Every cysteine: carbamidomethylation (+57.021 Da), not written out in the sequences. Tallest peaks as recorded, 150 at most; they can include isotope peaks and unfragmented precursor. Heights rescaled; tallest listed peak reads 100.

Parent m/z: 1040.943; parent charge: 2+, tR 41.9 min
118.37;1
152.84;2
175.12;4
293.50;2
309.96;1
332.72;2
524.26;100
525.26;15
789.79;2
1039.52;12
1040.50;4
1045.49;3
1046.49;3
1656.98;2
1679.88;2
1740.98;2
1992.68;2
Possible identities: unassigned

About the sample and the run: The material is from Homo sapiens. The sample: strain: Huh7.5; material: hepatoma cells; treatment: transfected with eYFP-ATZ; extract: GFP-Trap pull-down of eYFP-ATZ. Protease for the digest: trypsin. Fragmentation was done with HCD.